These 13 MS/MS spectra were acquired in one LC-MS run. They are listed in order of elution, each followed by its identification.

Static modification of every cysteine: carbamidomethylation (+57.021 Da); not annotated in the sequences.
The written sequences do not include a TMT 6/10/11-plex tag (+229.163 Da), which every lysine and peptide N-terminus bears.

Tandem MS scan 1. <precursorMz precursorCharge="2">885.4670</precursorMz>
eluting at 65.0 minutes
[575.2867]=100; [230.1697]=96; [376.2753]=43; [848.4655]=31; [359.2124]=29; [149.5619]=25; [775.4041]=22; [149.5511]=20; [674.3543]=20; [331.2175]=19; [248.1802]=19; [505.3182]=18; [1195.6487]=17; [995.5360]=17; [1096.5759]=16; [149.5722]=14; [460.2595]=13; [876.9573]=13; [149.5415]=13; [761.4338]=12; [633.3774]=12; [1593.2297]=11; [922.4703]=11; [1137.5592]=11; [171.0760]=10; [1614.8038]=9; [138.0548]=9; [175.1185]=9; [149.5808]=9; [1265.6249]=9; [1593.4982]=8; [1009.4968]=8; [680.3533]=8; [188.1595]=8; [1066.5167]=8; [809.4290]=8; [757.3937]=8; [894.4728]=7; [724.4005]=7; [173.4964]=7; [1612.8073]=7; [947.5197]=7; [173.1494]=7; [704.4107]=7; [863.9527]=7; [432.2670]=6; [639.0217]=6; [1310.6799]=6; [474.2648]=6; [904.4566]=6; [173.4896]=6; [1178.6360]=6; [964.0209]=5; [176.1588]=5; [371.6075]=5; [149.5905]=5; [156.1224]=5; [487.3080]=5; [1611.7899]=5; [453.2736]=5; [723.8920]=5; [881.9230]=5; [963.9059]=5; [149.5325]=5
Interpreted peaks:
y1+: 376.28
y2+: 505.32
y3+: 633.38
y4+: 704.41
y5+: 761.43
y6+: 848.47
y7+: 995.54
y8+: 1096.58
y9+: 1195.65
y10+: 1310.68
b1+: 359.21
b2+: 460.26
b3+: 575.29
b4+: 674.35
b5+: 775.40
b6+: 922.47
b7+: 1009.50
b8+: 1066.52
b9+: 1137.56
b10+: 1265.62
y2-H2O+: 487.31
b5-H2O+: 757.39
b6-H2O+: 904.46
a1+: 331.22
a2+: 432.27
a6+: 894.47
precursor-NH3++: 876.96
whole tag: 230.17
Proposed sequence: ETDVTFSGAQEK (almost certain, 99%)
Calculated monoisotopic mass: 1768.9249 Da
Precursor error: -3.1 ppm

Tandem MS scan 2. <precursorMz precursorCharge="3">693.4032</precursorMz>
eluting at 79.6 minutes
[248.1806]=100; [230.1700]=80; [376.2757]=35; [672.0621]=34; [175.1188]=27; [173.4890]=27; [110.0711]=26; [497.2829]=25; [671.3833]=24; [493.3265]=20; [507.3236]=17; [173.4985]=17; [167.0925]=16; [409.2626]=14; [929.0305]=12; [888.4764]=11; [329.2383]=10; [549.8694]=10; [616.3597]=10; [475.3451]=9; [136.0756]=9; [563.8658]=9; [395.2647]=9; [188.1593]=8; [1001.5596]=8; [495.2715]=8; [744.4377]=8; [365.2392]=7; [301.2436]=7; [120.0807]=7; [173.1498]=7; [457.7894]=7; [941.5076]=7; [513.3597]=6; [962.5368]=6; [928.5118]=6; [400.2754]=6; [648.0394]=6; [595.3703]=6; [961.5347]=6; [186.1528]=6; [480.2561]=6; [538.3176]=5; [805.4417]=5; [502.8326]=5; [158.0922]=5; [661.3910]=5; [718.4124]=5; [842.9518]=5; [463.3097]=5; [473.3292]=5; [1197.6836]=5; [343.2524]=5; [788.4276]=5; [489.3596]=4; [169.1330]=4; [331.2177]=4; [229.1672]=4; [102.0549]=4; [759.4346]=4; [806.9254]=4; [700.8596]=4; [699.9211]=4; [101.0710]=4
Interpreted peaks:
y1+: 175.12
y6+: 718.41
y7+: 805.44
b1+: 331.22
b3++: 409.26
b4++: 457.79
b5++: 507.32
b6++: 563.87
y1-NH3+: 158.09
y8-CH4SO+: 888.48
y9-CH4SO+: 1001.56
y11-CH4SO+: 1197.68
Imm-E: 102.05
whole tag: 230.17
Proposed sequence: TKEPVIM[+15.9949]STLETVR (highly likely, 90%)
Calculated monoisotopic mass: 2077.1859 Da
Precursor error: +0.9 ppm

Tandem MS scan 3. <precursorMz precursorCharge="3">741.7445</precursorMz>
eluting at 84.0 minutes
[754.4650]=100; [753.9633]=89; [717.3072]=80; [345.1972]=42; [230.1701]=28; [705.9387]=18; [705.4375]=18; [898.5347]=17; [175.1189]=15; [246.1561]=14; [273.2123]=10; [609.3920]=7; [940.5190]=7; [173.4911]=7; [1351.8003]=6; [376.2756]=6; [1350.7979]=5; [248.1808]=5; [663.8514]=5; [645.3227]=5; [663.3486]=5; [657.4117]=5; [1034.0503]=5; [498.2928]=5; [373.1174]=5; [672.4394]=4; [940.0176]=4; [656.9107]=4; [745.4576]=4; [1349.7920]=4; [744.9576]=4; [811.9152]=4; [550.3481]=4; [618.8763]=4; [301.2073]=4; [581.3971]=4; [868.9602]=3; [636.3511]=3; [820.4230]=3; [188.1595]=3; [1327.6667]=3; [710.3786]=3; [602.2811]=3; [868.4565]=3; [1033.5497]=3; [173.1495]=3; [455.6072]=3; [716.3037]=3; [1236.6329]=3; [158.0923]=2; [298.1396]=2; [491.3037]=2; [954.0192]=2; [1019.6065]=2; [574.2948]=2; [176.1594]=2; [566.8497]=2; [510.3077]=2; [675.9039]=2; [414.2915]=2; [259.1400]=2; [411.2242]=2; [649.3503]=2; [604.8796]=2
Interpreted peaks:
y1+: 175.12
y5++: 301.21
y6+: 672.44
y8+: 898.53
y10++: 656.91
y11++: 705.44
y12++: 753.96
y15++: 940.02
b1+: 345.20
b3+: 602.28
b4+: 717.31
b8++: 663.35
b11++: 811.92
b12++: 868.46
y1-NH3+: 158.09
y2-NH3+: 259.14
y12-H2O++: 744.96
int. PEA: 298.14
int. PCD: 373.12
int. PEAI: 411.22
int. PPGK: 609.39
whole tag: 230.17
y10++ iso1: 657.41
b8++ iso1: 663.85
y11++ iso1: 705.94
y12-H2O++ iso1: 745.46
y12++ iso1: 754.47
b12++ iso1: 868.96
y15++ iso1: 940.52
Proposed sequence: DPCDPPGKPEAIIVTR (almost certain, 99%)
Calculated monoisotopic mass: 2222.2135 Da
Precursor error: -0.8 ppm

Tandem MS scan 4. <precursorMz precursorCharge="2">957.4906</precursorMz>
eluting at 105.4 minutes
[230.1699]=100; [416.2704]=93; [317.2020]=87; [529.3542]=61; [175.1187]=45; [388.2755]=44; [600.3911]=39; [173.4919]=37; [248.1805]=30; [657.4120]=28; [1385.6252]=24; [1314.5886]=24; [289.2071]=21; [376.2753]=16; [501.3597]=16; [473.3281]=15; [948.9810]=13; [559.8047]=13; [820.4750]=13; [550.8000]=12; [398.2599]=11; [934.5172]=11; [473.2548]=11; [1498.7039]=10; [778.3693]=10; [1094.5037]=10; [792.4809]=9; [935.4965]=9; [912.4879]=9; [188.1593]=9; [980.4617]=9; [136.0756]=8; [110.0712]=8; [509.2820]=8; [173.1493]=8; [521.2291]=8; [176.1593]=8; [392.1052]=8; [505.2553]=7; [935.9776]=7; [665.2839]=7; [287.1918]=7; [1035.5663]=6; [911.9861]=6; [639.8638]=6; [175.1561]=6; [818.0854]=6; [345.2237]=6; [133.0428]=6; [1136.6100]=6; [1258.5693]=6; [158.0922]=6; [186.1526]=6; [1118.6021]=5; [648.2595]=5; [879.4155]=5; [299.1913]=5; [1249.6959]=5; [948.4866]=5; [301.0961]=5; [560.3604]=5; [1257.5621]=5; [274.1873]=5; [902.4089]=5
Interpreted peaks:
y1+: 175.12
y2+: 274.19
y3+: 345.22
y4+: 505.26
y5+: 665.28
y6+: 778.37
y7+: 879.42
y8+: 980.46
y9+: 1094.50
y10+: 1257.56
y11+: 1314.59
y12+: 1385.63
y13+: 1498.70
b1+: 317.20
b2+: 416.27
b3+: 529.35
b4+: 600.39
b5+: 657.41
b6+: 820.48
b7+: 934.52
b8+: 1035.57
b9+: 1136.61
b10+: 1249.70
y1-NH3+: 158.09
y5-NH3+: 648.26
b2-H2O+: 398.26
b9-H2O+: 1118.60
a1+: 289.21
a2+: 388.28
a3+: 501.36
a6+: 792.48
precursor-H2O++: 948.49
precursor-NH3++: 948.98
int. CCA: 392.11
Imm-C(cam): 133.04
Imm-Y: 136.08
whole tag: 230.17
y10+ iso1: 1258.57
Proposed sequence: SVIAGYNTTLCCAVR (almost certain, 99%)
Calculated monoisotopic mass: 1912.9702 Da
Precursor error: -1.9 ppm

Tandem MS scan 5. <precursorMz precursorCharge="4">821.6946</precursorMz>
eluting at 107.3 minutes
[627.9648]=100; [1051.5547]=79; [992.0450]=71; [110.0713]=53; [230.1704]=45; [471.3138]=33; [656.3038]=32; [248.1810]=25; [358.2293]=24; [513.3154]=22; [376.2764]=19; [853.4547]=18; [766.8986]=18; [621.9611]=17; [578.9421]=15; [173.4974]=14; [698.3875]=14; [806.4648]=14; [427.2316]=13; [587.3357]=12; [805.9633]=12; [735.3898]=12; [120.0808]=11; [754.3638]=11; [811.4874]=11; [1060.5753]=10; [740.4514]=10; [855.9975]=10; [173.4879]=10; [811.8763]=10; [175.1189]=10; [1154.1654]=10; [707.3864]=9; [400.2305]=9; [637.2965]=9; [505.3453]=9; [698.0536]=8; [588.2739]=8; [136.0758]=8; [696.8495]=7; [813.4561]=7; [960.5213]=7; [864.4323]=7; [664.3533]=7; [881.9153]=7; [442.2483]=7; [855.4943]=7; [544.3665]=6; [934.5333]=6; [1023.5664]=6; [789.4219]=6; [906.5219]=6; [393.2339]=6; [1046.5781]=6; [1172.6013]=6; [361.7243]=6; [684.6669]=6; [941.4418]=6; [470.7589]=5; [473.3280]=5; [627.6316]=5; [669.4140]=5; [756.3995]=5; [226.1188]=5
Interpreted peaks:
y1+: 175.12
y3+: 400.23
y4+: 513.32
y6+: 756.40
y7+: 853.45
y7++: 427.23
y9+: 1051.55
b1+: 358.23
b2+: 471.31
b4+: 669.41
b5+: 740.45
b6+: 811.49
b8+: 1023.57
b11++: 805.96
b12++: 855.49
b14++: 934.53
b15++: 992.05
b16++: 1060.58
b16+++: 707.39
int. PQ: 226.12
Imm-H: 110.07
whole tag: 230.17
b11++ iso1: 806.46
b12++ iso1: 856.00
Proposed sequence: QLPTAAPDKTEVTGDHIPTPQDLPQR (almost certain, 99%)
Calculated monoisotopic mass: 3282.7614 Da
Precursor error: -3.7 ppm
From protein: cAMP-regulated phosphoprotein 19 (ARPP19, Q712U6)

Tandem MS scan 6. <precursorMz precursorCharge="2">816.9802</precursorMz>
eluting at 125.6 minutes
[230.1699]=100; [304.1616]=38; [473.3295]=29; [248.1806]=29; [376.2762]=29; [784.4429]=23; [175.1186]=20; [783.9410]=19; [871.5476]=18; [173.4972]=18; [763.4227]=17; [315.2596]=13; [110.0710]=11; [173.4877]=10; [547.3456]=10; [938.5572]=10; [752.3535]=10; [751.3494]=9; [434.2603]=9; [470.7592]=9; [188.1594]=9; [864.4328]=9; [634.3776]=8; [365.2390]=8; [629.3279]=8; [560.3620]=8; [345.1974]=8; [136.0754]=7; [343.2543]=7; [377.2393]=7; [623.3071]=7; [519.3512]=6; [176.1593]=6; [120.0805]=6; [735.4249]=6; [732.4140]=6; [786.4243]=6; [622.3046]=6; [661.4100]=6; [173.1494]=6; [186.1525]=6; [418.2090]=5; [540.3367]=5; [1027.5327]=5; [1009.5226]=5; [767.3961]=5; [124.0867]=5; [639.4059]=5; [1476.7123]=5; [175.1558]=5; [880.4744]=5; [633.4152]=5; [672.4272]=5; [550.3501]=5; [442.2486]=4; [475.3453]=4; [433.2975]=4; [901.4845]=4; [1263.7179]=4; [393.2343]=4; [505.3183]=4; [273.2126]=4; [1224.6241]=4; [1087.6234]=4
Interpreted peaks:
y1+: 376.28
y4+: 633.42
b1+: 345.20
b7+: 901.48
whole tag: 230.17
Proposed sequence: DGSAVEIVGLSK (highly likely, 90%)
Calculated monoisotopic mass: 1631.9500 Da
Precursor error: -2.5 ppm
Probably co-isolated: FGISEPLTSPK, charge 2, m/z 817.48; its peaks: b2+ 434.26, y2+ 473.33, b3+ 547.35, y3+ 560.36, b4+ 634.38, y4+ 661.41, b5+ 763.42, y6+ 871.55, y8+ 1087.62

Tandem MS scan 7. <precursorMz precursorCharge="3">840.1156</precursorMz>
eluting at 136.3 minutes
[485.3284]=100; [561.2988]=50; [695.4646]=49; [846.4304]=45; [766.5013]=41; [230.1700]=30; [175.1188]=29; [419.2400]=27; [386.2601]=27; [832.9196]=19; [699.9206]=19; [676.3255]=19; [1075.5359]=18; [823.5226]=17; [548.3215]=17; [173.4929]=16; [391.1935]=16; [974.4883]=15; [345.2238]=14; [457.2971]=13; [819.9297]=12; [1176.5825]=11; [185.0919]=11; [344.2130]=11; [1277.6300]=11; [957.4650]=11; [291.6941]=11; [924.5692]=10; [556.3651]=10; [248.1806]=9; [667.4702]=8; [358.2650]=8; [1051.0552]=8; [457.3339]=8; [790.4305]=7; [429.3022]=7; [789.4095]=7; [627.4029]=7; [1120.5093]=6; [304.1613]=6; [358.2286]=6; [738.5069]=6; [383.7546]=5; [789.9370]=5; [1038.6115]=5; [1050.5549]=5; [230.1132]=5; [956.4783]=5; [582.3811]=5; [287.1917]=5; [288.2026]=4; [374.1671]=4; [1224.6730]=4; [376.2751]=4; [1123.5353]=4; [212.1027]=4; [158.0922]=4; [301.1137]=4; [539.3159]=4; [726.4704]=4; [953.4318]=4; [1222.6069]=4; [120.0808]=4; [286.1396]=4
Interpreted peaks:
y1+: 175.12
y3+: 419.24
y9+: 1120.51
b1+: 287.19
b2+: 358.23
b3+: 457.30
b4+: 556.37
b10++: 699.92
b16++: 1050.55
y1-NH3+: 158.09
a3+: 429.30
Imm-F: 120.08
whole tag: 230.17
b16++ iso1: 1051.06
Proposed sequence: GAVVGEALKDPEVCTDPFR (highly likely, 90%)
Calculated monoisotopic mass: 2517.3303 Da
Precursor error: -2.1 ppm

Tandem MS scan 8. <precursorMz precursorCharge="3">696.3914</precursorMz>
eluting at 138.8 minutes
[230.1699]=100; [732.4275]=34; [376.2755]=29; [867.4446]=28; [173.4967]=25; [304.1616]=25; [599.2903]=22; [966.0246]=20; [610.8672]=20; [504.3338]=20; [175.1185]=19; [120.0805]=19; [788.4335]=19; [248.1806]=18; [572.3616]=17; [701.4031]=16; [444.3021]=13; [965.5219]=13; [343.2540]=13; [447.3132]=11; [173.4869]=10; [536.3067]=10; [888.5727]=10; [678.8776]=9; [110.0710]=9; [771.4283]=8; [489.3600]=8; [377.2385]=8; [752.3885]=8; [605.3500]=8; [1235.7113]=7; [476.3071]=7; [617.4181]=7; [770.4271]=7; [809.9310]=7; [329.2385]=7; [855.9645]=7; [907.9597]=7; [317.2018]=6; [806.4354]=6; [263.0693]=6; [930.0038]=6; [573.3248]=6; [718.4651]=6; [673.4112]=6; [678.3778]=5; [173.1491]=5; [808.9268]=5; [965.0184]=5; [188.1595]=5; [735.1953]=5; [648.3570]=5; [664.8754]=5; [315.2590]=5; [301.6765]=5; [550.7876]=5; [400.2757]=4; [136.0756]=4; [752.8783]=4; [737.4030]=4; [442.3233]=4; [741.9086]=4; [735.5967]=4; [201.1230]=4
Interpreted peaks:
y1+: 376.28
y2+: 536.31
y4+: 732.43
y6++: 610.87
y8++: 741.91
y9++: 806.44
y10++: 855.96
b1+: 377.24
b2+: 476.31
b3+: 605.35
b5+: 867.44
b7++: 678.38
Imm-F: 120.08
whole tag: 230.17
b7++ iso1: 678.88
Proposed sequence: FVEFDMKPVCK (almost certain, 99%)
Calculated monoisotopic mass: 2086.1564 Da
Precursor error: -1.9 ppm

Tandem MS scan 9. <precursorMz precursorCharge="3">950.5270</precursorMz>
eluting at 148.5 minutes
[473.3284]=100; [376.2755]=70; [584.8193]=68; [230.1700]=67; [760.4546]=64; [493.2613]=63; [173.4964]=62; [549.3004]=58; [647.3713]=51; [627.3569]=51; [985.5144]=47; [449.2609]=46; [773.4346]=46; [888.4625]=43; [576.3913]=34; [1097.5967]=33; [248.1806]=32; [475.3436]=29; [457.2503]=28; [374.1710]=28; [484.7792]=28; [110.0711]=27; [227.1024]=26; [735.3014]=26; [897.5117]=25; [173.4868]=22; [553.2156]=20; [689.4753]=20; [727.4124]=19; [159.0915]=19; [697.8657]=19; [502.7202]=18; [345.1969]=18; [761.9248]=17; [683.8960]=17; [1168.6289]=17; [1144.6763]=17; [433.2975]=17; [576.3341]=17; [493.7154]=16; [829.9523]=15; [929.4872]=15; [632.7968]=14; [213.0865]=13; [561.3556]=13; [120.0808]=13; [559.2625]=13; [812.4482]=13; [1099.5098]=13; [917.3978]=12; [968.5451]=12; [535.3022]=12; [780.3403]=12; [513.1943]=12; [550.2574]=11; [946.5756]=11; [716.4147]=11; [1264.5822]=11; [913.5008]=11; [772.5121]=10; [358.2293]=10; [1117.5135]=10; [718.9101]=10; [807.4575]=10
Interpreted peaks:
y1+: 376.28
y2+: 475.34
y3+: 576.39
y4+: 689.48
b1+: 345.20
b6+: 913.50
b6++: 457.25
b9++: 627.36
b10++: 683.90
b11++: 727.41
y5-CH4SO+: 772.51
y7-CH4SO+: 946.58
y9-CH4SO+: 1144.68
b12-H2O++: 761.92
b13-H2O++: 812.45
whole tag: 230.17
Proposed sequence: DIRPSDIVQISSTPTSSM[+15.9949]LTVK (highly likely, 90%)
Calculated monoisotopic mass: 2848.5622 Da
Precursor error: -1.0 ppm

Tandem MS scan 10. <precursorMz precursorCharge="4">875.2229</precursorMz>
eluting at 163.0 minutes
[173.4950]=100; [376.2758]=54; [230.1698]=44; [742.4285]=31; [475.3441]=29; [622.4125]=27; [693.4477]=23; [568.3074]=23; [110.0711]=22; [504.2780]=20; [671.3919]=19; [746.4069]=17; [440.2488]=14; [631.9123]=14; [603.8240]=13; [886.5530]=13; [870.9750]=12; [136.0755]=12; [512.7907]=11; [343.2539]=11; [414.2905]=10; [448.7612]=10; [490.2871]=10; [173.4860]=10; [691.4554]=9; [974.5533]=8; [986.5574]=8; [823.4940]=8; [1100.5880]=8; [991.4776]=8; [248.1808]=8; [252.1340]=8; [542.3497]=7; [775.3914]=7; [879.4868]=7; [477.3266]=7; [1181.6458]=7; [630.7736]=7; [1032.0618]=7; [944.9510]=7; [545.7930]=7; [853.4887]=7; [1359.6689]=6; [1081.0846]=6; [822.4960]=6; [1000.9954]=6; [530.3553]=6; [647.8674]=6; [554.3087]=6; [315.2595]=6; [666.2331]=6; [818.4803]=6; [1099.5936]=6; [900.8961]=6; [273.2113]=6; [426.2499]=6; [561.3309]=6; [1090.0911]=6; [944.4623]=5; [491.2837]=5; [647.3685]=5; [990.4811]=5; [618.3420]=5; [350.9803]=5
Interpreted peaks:
y1+: 376.28
b2+: 414.29
b3+: 542.35
b4+: 671.39
b5+: 742.43
b6+: 879.49
b6++: 440.25
b7++: 504.28
b8++: 568.31
a1+: 273.21
precursor-NH3++++: 870.98
Imm-H: 110.07
whole tag: 230.17
Proposed sequence: ALQEAHQQTLDDLQAEEDKVNSLSK (highly likely, 90%)
Calculated monoisotopic mass: 3496.8618 Da
Precursor error: +0.2 ppm

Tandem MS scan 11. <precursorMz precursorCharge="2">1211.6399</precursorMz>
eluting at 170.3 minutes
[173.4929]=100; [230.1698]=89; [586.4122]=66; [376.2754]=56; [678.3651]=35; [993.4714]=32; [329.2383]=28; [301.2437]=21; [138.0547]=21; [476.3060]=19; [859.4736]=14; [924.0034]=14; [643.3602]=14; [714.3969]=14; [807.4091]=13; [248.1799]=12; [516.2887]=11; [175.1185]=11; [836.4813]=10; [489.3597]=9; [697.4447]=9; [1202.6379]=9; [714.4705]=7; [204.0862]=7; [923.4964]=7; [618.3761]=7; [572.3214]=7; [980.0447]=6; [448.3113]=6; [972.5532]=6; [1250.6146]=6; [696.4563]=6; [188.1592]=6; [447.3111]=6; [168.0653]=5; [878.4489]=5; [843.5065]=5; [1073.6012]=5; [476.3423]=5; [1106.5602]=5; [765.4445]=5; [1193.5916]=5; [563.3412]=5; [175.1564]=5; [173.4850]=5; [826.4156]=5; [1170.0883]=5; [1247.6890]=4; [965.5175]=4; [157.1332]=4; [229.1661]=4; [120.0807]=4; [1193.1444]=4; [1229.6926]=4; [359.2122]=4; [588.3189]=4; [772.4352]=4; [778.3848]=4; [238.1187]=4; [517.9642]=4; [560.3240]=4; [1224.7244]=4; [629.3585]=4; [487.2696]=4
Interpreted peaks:
y1+: 376.28
y2+: 489.36
y3+: 586.41
y4+: 714.47
y5+: 843.51
y6+: 972.55
y7+: 1073.60
y9+: 1229.69
b1+: 329.24
b2+: 476.31
b3+: 563.34
b4+: 678.37
b5+: 807.41
b6+: 878.45
b7+: 993.47
b8+: 1106.56
b9+: 1193.59
b10+: 1250.61
y4-H2O+: 696.46
y4-NH3+: 697.44
a1+: 301.24
a2+: 448.31
precursor-H2O++: 1202.64
Imm-F: 120.08
whole tag: 230.17
Proposed sequence: VFSDEADLSGVTEEQPLK (almost certain, 99%)
Calculated monoisotopic mass: 2421.2681 Da
Precursor error: -1.2 ppm

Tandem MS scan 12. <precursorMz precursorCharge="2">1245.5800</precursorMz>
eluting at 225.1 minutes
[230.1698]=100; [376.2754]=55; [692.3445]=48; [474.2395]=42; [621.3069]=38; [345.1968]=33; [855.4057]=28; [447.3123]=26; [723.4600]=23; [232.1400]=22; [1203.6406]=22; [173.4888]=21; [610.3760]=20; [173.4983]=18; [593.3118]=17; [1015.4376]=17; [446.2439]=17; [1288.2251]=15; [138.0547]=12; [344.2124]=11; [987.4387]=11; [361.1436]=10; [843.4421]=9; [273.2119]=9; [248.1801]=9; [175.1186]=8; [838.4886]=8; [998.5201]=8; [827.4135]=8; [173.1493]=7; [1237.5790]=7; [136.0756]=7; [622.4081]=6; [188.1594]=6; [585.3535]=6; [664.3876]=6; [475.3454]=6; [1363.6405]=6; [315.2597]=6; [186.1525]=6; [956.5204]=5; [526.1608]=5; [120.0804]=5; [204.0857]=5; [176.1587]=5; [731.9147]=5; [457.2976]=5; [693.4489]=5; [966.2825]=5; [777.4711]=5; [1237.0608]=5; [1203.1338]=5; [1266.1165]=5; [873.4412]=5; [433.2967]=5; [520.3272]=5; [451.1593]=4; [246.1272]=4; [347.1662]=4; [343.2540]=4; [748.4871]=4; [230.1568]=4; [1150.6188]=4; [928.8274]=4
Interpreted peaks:
y1+: 376.28
y2+: 447.31
y3+: 610.38
y4+: 723.46
y5+: 838.49
y6+: 998.52
b1+: 345.20
b2+: 474.24
b3+: 621.31
b4+: 692.34
b5+: 855.41
b6+: 1015.44
a2+: 446.24
a3+: 593.31
a5+: 827.41
a6+: 987.44
precursor-NH3++: 1237.06
Imm-F: 120.08
Imm-Y: 136.08
whole tag: 230.17
Proposed sequence: DEFAYCLGCFCDLYAK (almost certain, 99%)
Calculated monoisotopic mass: 2489.1471 Da
Precursor error: -0.7 ppm

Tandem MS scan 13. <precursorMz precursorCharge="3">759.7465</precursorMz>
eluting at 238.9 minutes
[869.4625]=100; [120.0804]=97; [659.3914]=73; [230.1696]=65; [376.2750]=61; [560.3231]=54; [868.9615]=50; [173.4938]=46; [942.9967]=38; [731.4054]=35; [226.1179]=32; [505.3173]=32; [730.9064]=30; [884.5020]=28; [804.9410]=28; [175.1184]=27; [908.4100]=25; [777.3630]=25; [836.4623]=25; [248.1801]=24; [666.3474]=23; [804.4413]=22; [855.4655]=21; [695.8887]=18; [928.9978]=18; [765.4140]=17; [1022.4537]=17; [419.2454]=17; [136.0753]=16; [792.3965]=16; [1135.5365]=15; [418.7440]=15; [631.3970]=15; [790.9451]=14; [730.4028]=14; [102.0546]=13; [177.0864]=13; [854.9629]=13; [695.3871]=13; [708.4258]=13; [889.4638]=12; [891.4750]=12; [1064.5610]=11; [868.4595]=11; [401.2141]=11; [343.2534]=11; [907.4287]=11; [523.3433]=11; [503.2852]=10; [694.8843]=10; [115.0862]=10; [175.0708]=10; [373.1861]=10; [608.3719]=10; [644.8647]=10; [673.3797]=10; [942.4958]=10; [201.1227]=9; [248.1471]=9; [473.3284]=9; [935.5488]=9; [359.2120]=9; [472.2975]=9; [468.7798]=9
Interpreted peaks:
y1+: 175.12
y3+: 401.21
b2++: 248.15
b3+: 608.37
b5++: 418.74
b6+: 935.55
Imm-E: 102.05
whole tag: 230.17
Proposed sequence: HQLVEVIEQLEESLPER (highly likely, 90%)
Calculated monoisotopic mass: 2276.2215 Da
Precursor error: -1.7 ppm

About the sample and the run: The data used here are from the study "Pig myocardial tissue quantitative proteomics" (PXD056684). Taxonomy: Sus scrofa domesticus. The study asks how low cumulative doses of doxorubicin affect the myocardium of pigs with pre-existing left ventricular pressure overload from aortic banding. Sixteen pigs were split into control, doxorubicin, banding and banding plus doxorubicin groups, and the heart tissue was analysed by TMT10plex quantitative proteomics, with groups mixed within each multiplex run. Sample conditions: strain: Large White; material: myocardial tissue. Proteins were subjected to digestion with trypsin. Which instrument and fragmentation? Orbitrap Fusion and HCD.